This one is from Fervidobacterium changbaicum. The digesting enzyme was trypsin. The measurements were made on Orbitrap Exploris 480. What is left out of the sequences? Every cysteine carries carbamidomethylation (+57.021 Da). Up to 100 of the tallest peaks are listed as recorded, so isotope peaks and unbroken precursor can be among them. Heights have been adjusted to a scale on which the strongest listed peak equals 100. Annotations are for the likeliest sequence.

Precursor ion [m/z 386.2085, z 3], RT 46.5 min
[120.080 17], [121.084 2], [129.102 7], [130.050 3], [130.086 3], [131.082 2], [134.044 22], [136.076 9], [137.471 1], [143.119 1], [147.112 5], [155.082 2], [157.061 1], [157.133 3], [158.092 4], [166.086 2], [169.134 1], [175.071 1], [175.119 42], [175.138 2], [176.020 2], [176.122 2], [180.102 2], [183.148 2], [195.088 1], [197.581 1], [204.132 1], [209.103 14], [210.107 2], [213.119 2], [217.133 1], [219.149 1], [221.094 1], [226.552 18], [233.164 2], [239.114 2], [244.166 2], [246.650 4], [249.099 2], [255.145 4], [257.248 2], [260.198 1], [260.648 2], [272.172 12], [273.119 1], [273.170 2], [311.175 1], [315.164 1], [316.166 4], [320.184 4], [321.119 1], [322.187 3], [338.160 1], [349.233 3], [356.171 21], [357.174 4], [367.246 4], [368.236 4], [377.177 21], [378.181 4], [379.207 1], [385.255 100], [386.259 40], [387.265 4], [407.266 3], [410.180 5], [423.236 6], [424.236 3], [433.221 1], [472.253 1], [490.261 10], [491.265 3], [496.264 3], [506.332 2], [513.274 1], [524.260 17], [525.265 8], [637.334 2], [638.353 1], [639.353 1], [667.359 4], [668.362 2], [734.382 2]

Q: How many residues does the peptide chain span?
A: Peptide length = 10 residues.

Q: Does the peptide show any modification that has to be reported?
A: Modifications to report: none.

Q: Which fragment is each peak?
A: 175.119 y1, 377.177 y3, 490.261 y4, 637.334 y5, 734.382 y6, 322.187 b3, 423.236 b4, 260.648 b5++, 667.359 b6, 158.092 y1-NH3, 273.119 y2-NH3, 472.253 y4-H2O, 157.133 a2, 120.080 immonium F, 121.084 immonium F 13C, 176.122 y1 13C, 378.181 y3 13C, 424.236 b4 13C, 491.265 y4 13C, 668.362 b6 13C

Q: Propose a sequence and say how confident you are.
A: AIHTPFLSDR
Estimated confidence: 0.99

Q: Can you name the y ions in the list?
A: y1, y3, y4, y5 and y6.

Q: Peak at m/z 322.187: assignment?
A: m/z 322.187 = b3; the first 3 residues (AIH), charge 1+.

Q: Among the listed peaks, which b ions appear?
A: b3, b4, b5 and b6.

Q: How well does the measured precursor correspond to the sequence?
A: Error 0.0 ppm vs. calculated m/z 386.2085.